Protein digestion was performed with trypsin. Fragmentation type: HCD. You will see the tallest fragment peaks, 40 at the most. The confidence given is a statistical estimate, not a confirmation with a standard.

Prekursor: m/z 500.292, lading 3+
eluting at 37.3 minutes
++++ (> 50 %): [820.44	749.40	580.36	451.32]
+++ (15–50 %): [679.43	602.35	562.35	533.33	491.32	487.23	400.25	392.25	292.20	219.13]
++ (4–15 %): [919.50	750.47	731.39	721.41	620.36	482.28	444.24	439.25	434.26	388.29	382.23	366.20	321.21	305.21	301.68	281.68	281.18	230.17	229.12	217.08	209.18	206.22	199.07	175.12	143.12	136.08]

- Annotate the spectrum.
  internal SE-H2O 199.07; internal SE 217.08; internal VE 229.12; y2-H2O^2 281.68; tag ion 305.21; b1 434.26; y1 451.32; b2 533.33; y2-H2O 562.35; y2 580.36; b3-H2O 602.35; b3 620.36; y3 679.43; a4 721.41; b4-H2O 731.39; b4 749.40; y4 750.47; b5 820.44; b6 919.50

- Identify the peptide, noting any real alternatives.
  [+304.2071]-EVSEAVEK[+304.2071]
Confidence: very strong

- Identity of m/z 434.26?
  What appears at m/z 434.26 is b1, namely the first residue (E), charge 1+.

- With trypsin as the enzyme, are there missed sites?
  No site was missed.

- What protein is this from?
  Megakaryocyte-associated tyrosine-protein kinase (Matk, P41242), residues 430 to 437 (other genes whose proteins hold it: 1).